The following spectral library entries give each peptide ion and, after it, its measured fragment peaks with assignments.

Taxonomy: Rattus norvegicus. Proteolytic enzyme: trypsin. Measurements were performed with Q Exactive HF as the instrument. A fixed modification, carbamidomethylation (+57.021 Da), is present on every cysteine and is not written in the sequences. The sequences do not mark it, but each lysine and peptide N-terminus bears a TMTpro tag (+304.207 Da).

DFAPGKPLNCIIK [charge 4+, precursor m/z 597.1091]
110.071|4
120.081|8 Imm-F
166.086|8
183.149|3
201.087|3
209.092|3
230.170|3
263.139|100
305.214|6 whole tag
325.187|3 internal PLN
388.288|5
392.246|10 a1
420.241|4 b1
435.289|3
440.283|3
445.273|3
451.320|15 y1
463.283|31
560.336|16
564.404|17 y2
567.310|7 b2
587.383|6 internal PGK
631.410|9
638.347|12 b3
659.405|44
677.488|3 y3
730.442|49
773.484|4
801.479|35
902.526|10
930.521|49
1064.584|3
1196.729|4 a6
1224.723|33 b6
1548.904|3 b9
1555.789|6
1617.914|4
1632.885|3
1708.931|4 b10
1789.009|5
How sure: 0.99

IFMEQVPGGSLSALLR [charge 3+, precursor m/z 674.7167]
120.081|9 Imm-F
136.076|3
155.081|4 internal PG
175.119|5 y1
212.103|2 internal PGG
240.098|4 internal EQ-18
258.108|2 internal EQ
261.090|3 internal ME
281.124|2
299.135|3 internal PGGS
305.214|2 whole tag
390.303|3 a1
418.298|14 b1
451.320|3
472.324|2 y4
559.356|6 y5
565.367|27 b2
576.367|2
594.323|2
668.415|3 a3
672.440|4 y6
677.361|3
683.373|2
695.370|5
696.407|30 b3
759.472|3 y7
796.434|2
797.455|3 a4
816.493|10 y8
823.427|2
824.427|3
825.449|27 b4
842.441|5
873.514|28 y9
925.513|6 a5
952.560|3 y10-18
953.506|30 b5
970.567|100 y10
1052.576|6 b6
1069.637|3 y11
How sure: 0.99

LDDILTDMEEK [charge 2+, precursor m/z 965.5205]
110.071|9
120.081|13
138.055|11
175.119|7
204.087|6
230.170|17
233.180|9
305.214|19 whole tag
323.225|14
348.257|9
390.303|6 a1
418.298|17 b1
451.320|28 y1
533.325|14 b2
580.363|11 y2
648.352|42 b3
709.405|9 y3
738.411|7
761.437|22 b4
840.445|24 y4
874.520|20 b5
894.500|12
955.472|11 y5
975.570|6 b6
1006.585|7
1056.520|20 y6
1090.596|30 b7
1169.606|14 y7
1221.635|7 b8
1282.689|11 y8
1350.680|9 b9
1397.715|8 y9
1479.720|9 b10
1512.742|8 y10
1750.879|10
1754.895|7
1768.896|32
1772.905|55
1912.025|9
1929.027|100
How sure: 0.99